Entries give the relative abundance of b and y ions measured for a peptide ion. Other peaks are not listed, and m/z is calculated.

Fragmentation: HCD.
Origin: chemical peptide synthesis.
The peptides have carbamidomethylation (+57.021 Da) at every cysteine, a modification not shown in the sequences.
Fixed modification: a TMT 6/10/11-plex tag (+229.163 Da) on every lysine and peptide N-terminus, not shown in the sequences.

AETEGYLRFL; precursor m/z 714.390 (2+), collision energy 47
717.362; 100 b5
430.250; 53 b2
301.207; 48 b1
660.340; 44 b4
531.298; 33 b3
880.425; 27 b6
279.170; 19 y2
768.440; 19 y6
435.271; 13 y3
548.355; 6 y4
993.509; 6 b7
998.531; 6 y8
132.102; 4 y1
897.483; 4 y7
575.309; 3 b8++
711.419; 2 y5
1127.573; 2 y9

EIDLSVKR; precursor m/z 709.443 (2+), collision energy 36
587.324; 100 b3
831.561; 95 y5
359.213; 71 b1
416.284; 58 y5++
175.119; 57 y1
1059.672; 37 y7
530.340; 26 y7++
622.387; 26 b7++
946.588; 25 y6
472.297; 19 b2
787.440; 16 b5
718.477; 11 y4
473.798; 7 y6++
532.377; 6 y2

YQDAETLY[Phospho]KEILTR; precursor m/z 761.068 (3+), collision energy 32
823.442; 100 y11++
636.319; 99 b3
175.119; 54 y1
723.402; 51 y9++
890.434; 45 b10++
276.167; 33 y2
836.399; 31 b5
1054.042; 30 b13++
1003.518; 27 b12++
393.234; 24 b1
389.251; 23 y3
946.976; 23 b11++
502.335; 19 y4
707.356; 13 b4
825.913; 13 b9++
672.878; 12 y8++
521.292; 11 b2
880.955; 10 y12++
494.821; 7 y6++
616.336; 7 y7++
631.377; 7 y5
787.923; 7 y10++
1050.531; 4 b7

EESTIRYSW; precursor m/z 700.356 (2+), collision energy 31
473.264; 100 b6++
676.335; 95 b4
598.311; 58 b8++
789.419; 47 b5
1041.500; 47 y8
292.129; 42 y2
488.255; 42 b2
912.457; 42 y7
359.213; 37 b1
205.097; 32 y1
554.795; 21 b7++
575.287; 21 b3
611.294; 11 y4
724.378; 11 y5
825.425; 11 y6
455.193; 5 y3

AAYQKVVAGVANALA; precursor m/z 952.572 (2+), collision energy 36
815.988; 100 b12++
673.913; 87 b9++
723.448; 58 b10++
758.966; 54 b11++
851.506; 51 b13++
609.884; 42 b7++
645.403; 34 b8++
301.207; 14 b1
372.244; 10 b2
1119.693; 10 b6
1218.761; 9 b7
1020.624; 8 b5
535.308; 7 b3
908.048; 7 b14++
1289.798; 7 b8
663.366; 6 b4
1346.820; 6 b9
1445.888; 4 b10
203.139; 3 y2
1516.925; 2 b11

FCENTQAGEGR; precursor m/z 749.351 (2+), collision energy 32
232.140; 100 y2
1121.464; 55 y10
377.239; 45 b1
1266.562; 45 b9
832.391; 36 y8
1009.461; 36 b6
1080.498; 36 b7
175.119; 27 y1
666.312; 27 b3
780.355; 27 b4
418.204; 18 y4
489.242; 18 y5
537.269; 18 b2
718.348; 18 y7
881.402; 18 b5
961.433; 18 y9
1137.520; 18 b8
1323.584; 18 b10
617.300; 9 y6

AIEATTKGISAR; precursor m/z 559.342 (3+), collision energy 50
301.207; 100 b1
175.119; 97 y1
543.334; 80 b3
414.291; 48 b2
614.371; 33 b4
503.294; 21 y5
715.419; 14 b5
246.156; 13 y2
333.188; 12 y3
615.877; 9 b8++
587.366; 8 b7++
816.466; 7 b6
446.272; 6 y4
860.552; 5 y6
961.599; 3 y7
1062.647; 3 y8
1133.684; 3 y9
1262.727; 3 y10
567.346; 2 y9++

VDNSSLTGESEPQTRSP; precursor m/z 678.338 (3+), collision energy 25
685.363; 100 y6
343.185; 53 y6++
845.457; 34 b6
732.373; 25 b5
901.437; 25 y8
959.471; 24 b16++
946.504; 23 b7
915.955; 21 b15++
1087.501; 19 y10
116.071; 16 y1
814.405; 14 y7
1003.526; 14 b8
1348.643; 14 b11
203.103; 13 y2
359.204; 13 y3
460.251; 12 y4
1188.549; 10 y11
588.310; 9 y5